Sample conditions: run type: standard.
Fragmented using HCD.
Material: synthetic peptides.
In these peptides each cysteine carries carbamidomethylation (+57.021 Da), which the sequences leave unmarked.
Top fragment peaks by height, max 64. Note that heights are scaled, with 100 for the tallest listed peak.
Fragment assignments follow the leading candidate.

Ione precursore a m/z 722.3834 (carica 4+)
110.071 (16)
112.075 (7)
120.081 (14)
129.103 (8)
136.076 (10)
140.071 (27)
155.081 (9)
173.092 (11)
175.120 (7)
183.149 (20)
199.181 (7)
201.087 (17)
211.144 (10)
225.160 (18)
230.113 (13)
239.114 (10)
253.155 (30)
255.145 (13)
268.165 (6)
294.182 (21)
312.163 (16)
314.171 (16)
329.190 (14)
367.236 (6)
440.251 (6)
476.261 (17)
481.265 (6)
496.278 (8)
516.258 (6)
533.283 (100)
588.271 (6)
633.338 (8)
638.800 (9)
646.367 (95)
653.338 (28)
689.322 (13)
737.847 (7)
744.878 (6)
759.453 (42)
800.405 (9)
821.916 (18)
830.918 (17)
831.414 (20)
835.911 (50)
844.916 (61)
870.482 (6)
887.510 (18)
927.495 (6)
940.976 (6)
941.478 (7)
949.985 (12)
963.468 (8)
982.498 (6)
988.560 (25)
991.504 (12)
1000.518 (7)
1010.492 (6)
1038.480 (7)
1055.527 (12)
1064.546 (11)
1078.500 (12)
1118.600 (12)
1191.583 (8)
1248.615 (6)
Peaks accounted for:
y1 +R: 175.120
y3 +GP: 329.190
y4 +F: 476.261
y5 +G: 533.283
y6 +L: 646.367
y7 +I: 759.453
y8 +Q: 887.510
y9 +T: 988.560
y21^2: 1118.600
b2 +EA: 201.087
b3 +L: 314.171
b16^2: 844.916
b18^2 +PI: 949.985
b19^2 +T: 1000.518
b20^2 +Q: 1064.546
y2-NH3: 255.145
y3-NH3: 312.163
y5-NH3: 516.258
y8-NH3: 870.482
b5-H2O: 496.278
b6-H2O: 633.338
b13-H2O^2: 689.322
b14-H2O^2: 737.847
b16-H2O^2: 835.911
b18-H2O^2: 940.976
b18-NH3^2: 941.478
b19-H2O^2: 991.504
b20-H2O^2: 1055.527
a2: 173.092
GP internal: 155.081
PI-CO internal: 183.149
PI internal: 211.144
TQ internal: 230.113
TH internal: 239.114
PPV internal: 294.182
PITQ internal: 440.251
immonium H: 110.071
immonium F: 120.081
Call: EALVTHGEDTADRPPVPITQILGFGPR (0.90)
Molecular formula: C128H204N36O40; Theoretical neutral mass: 2885.5036 Da; Mass error: +0.3 ppm; Explained intensity: 71%; Stretches of unproven order: E1-A2, V4-H6, G7-V16, P17-I18, G25-P26